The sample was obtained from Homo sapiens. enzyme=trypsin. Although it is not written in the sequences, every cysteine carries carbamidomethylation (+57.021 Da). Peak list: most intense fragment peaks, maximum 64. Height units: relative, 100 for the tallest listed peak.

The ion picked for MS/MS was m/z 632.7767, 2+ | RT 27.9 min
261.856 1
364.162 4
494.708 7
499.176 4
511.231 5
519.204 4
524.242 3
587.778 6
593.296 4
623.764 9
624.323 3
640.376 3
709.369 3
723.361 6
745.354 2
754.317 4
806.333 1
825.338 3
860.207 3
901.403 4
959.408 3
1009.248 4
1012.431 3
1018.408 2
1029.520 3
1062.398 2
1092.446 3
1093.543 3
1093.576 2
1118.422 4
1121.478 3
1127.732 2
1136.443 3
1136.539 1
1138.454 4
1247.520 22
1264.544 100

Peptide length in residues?
A total of 10 residues.

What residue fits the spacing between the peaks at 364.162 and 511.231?
The residue mass of phenylalanine (F) is 147.068, which matches the gap of 147.069.

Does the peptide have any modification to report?
Yes, the peptide is modified: phosphorylation on Y4.

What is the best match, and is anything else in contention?
KGDY[Phospho]PLFGCK
How sure: 99%

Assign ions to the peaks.
364.16 → y3
511.23 → y4
623.76 → p-H2O++
624.32 → y5
754.32 → b6
901.40 → b7
1062.40 → y8-NH3
1118.42 → b9
1136.44 → y9
1264.54 → p

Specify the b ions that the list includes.
b6, b7 and b9.

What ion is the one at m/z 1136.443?
The signal at m/z 1136.443 corresponds to y9, namely the last 9 residues (GDYPLFGCK), charge 1+.